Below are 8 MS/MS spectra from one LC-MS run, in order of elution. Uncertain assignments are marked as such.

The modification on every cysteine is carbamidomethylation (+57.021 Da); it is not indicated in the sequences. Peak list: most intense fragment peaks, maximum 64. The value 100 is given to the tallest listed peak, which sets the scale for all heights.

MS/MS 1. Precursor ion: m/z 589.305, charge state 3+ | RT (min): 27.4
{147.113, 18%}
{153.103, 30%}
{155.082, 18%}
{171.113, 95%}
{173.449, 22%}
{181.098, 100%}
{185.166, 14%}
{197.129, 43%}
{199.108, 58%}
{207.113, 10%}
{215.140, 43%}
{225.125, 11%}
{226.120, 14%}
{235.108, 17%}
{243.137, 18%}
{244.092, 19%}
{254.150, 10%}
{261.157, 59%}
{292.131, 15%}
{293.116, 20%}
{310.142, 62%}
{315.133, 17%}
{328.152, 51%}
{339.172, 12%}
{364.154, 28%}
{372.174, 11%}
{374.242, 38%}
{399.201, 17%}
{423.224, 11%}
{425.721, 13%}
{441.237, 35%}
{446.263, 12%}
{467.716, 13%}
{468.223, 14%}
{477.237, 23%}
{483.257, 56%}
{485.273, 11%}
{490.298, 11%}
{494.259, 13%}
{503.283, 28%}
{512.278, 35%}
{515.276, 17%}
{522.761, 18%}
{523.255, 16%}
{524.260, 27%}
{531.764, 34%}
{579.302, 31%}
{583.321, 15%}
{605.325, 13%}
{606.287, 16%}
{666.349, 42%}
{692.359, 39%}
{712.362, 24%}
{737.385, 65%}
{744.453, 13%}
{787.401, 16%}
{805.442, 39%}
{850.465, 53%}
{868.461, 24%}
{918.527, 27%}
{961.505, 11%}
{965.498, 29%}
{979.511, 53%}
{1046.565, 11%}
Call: EINEAYQILSDSQKK
Confidence: very likely
Modified residues: none
Protein: Chaperone protein DnaJ (dnaJ, Q8RH03)
Interpreted peaks: 215.14 -> a2; 805.44 -> y7; 692.36 -> y6; 918.53 -> y8; 243.14 -> b2; 147.11 -> y1; 605.33 -> y5; 225.13 -> b2-H2O; 490.30 -> y4

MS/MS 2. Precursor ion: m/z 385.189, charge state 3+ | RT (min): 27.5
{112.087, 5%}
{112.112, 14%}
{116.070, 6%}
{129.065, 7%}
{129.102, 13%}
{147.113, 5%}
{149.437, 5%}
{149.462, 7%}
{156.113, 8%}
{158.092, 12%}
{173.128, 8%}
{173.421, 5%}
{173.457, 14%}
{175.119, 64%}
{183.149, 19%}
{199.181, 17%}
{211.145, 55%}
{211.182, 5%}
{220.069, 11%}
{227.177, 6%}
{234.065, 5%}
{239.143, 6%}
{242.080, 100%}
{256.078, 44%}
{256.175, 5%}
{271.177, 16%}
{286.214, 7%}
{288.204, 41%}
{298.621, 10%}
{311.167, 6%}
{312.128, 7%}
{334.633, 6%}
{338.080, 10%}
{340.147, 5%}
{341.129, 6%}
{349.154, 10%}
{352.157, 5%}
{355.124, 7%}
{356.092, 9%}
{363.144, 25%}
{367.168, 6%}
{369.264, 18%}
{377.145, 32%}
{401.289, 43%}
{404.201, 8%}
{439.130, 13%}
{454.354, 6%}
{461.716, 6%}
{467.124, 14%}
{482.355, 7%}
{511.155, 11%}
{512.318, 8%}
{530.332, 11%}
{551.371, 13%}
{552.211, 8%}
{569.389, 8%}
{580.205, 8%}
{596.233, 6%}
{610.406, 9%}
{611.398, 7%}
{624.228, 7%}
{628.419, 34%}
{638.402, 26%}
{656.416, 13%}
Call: not identified

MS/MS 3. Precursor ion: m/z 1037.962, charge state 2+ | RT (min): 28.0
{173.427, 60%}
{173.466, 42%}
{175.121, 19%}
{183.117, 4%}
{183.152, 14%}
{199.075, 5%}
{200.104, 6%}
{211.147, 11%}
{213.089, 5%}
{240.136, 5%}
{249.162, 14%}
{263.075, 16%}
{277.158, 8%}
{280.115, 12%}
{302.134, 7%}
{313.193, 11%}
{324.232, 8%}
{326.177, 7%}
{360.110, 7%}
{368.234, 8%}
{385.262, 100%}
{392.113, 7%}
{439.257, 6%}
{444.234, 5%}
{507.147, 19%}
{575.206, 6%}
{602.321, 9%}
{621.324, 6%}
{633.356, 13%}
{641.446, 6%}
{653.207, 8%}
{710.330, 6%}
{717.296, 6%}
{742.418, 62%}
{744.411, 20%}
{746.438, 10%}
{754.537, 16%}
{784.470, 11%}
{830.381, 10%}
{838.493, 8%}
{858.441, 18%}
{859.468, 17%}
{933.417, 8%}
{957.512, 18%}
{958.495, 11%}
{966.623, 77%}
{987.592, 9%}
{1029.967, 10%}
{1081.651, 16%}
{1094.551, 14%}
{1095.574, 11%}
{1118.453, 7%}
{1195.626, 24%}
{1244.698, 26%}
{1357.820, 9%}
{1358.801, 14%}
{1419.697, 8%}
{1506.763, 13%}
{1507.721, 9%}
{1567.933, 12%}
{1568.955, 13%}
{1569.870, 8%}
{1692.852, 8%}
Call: CFDDDNITHVDGSVDPLR
Confidence: very likely
Modified residues: only the fixed ones
Protein: Ribosome-binding ATPase YchF (ychF, D5RB30)
Interpreted peaks: 385.26 -> y3; 1195.63 -> y11; 175.12 -> y1; 858.44 -> y8; 957.51 -> y9; 280.12 -> a2; 368.23 -> y3-NH3; 326.18 -> DPL internal

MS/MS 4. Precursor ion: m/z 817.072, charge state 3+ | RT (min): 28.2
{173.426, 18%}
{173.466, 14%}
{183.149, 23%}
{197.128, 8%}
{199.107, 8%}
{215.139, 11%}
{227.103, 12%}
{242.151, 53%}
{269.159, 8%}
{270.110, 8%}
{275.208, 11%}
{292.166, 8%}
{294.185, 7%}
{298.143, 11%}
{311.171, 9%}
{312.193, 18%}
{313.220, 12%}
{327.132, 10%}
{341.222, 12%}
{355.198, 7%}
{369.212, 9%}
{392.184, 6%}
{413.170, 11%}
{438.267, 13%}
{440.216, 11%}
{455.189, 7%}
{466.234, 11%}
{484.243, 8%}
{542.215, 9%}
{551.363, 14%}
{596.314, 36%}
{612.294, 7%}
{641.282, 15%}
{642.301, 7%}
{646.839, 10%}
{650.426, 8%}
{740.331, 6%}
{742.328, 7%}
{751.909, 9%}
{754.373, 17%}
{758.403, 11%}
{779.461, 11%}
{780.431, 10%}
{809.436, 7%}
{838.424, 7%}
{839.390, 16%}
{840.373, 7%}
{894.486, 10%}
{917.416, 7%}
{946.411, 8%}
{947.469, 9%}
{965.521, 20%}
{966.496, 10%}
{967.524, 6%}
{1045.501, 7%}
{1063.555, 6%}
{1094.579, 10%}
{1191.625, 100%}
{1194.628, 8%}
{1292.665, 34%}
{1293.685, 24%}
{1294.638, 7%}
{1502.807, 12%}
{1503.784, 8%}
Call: not identified

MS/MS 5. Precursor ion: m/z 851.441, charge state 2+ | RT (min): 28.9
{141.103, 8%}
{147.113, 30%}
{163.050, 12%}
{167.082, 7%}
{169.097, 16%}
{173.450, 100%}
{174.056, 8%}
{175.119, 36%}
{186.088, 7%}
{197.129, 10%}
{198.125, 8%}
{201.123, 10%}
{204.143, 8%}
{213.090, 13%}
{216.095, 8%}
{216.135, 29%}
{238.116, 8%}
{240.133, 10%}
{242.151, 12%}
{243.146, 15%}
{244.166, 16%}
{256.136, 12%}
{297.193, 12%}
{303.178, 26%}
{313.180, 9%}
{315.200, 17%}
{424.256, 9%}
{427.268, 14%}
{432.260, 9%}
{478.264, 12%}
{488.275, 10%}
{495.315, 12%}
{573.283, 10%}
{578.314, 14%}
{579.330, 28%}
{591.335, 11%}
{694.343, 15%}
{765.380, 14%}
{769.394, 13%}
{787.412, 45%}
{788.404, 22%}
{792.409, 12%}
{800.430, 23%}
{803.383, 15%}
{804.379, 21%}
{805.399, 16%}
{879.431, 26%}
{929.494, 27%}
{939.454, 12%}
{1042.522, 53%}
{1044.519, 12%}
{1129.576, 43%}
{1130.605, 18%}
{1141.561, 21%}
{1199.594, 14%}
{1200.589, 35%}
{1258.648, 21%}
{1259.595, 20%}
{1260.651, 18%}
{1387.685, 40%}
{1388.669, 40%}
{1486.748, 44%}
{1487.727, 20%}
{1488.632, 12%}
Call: SKVEESLEYYSVLR
Confidence: very likely
Modified residues: none
Protein: GTPase Der (der, Q8RGV7)
Interpreted peaks: 1486.75 -> y12; 1129.58 -> y9; 1387.69 -> y11; 175.12 -> y1; 216.14 -> b2; 800.43 -> y6; 1258.65 -> y10; 315.20 -> b3; 694.34 -> y11²⁺; 297.19 -> b3-H2O; 573.28 -> b5; 198.13 -> b2-H2O

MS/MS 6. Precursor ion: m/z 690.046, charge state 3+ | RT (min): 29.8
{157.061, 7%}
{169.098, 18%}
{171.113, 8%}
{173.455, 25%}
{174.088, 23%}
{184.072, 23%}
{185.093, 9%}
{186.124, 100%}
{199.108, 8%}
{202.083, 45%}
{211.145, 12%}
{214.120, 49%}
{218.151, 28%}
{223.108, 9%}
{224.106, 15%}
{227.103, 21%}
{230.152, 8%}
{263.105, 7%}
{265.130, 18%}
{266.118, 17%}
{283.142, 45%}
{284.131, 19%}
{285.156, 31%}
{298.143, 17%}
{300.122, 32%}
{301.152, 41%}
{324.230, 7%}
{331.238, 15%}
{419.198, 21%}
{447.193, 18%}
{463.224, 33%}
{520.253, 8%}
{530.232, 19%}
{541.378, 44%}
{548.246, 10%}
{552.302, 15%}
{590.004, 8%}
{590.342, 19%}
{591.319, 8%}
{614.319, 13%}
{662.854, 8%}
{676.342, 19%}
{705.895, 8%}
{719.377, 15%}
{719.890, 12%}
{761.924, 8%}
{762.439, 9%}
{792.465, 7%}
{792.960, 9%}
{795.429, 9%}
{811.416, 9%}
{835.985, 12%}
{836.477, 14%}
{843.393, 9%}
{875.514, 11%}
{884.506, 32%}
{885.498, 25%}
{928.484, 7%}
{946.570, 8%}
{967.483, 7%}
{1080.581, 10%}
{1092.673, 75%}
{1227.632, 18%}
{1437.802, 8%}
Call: NSVPSDFTKPGHIFPLIAK
Confidence: very likely
Modified residues: none
Protein: Riboflavin biosynthesis protein RibBA (ribA, D5RAX5)
Interpreted peaks: 1092.67 -> y10; 283.14 -> b3-H2O; 202.08 -> b2; 541.38 -> y5; 301.15 -> b3; 884.51 -> y16²⁺; 300.12 -> PSD internal; 218.15 -> y2; 184.07 -> b2-H2O; 174.09 -> a2; 284.13 -> b3-NH3; 676.34 -> PSDFTK internal; 447.19 -> PSDF internal; 552.30 -> PGHIF internal; 331.24 -> y3; 835.99 -> y15²⁺; 875.51 -> y16-H2O²⁺; 548.25 -> PSDFT internal; 792.96 -> y14²⁺ isotope; 590.00 -> y16³⁺; 324.23 -> PLI internal; 792.47 -> y14²⁺

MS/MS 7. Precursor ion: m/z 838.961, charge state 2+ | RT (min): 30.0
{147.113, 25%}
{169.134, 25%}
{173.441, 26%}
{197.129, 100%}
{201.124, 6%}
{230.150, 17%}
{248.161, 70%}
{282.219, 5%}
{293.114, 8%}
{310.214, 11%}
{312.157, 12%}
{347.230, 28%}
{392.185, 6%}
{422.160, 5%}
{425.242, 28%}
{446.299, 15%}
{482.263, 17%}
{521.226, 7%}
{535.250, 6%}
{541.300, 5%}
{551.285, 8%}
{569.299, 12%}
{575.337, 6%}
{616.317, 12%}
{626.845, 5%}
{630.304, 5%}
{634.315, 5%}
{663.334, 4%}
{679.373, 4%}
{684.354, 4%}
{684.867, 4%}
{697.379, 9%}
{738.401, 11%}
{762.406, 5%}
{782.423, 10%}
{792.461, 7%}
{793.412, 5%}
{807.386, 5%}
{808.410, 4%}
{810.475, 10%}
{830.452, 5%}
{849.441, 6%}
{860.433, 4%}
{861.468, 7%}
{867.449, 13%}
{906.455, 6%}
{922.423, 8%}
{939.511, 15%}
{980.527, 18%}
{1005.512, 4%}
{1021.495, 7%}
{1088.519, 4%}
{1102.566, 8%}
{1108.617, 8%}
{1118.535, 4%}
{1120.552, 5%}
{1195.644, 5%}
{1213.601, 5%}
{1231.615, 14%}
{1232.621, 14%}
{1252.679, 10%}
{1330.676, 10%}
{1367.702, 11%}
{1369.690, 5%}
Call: no confident match

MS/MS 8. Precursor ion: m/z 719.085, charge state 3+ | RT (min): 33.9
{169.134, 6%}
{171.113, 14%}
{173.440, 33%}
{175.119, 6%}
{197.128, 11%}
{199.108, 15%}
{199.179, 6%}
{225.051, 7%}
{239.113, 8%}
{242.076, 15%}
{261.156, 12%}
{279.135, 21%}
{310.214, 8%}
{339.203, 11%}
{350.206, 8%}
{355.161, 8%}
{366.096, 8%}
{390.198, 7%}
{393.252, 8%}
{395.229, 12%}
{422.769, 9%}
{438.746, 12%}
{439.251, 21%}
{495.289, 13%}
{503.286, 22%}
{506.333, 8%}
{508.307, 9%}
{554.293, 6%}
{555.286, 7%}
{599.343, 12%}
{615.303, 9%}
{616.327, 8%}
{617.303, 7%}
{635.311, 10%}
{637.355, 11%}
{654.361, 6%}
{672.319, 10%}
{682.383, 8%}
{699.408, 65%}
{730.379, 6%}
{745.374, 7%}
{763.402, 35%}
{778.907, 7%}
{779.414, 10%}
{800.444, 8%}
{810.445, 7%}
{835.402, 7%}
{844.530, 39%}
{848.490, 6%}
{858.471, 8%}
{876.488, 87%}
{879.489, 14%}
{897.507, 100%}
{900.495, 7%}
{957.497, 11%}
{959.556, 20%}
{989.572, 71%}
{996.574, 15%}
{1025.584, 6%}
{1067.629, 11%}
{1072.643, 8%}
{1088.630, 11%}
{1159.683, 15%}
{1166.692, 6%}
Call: KISEASFIIVAVPTPVLENK
Confidence: near certain
Modified residues: none
Protein: Nucleotide sugar dehydrogenase (wbtE, D5RFH2)
Interpreted peaks: 897.51 -> y8; 876.49 -> b8; 989.57 -> b9; 699.41 -> y6; 763.40 -> b7; 503.29 -> y4; 996.57 -> y9; 1159.68 -> b11; 199.11 -> PT internal; 879.49 -> y8-H2O; 171.11 -> VA internal; 495.29 -> b9²⁺; 438.75 -> b8²⁺; 395.23 -> VPTP internal; 261.16 -> y2; 1067.63 -> y10; 1088.63 -> b10; 197.13 -> VP internal; 637.36 -> PTPVLE internal; 350.21 -> y6²⁺; 310.21 -> PVL internal; 858.47 -> b8-H2O; 616.33 -> b6; 682.38 -> y6-NH3; 800.44 -> y7; 390.20 -> y3; 848.49 -> a8; 1166.69 -> y11; 169.13 -> VP-CO internal

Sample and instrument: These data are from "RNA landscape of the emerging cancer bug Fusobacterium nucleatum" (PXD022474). Species of origin: Fusobacterium nucleatum subsp. nucleatum ATCC 23726. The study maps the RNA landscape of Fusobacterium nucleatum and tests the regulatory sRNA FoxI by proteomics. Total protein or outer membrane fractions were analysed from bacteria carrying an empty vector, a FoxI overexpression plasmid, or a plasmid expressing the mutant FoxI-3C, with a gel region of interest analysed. The proteins had been digested by trypsin. Fragment spectra were generated by HCD and measured on Orbitrap Fusion.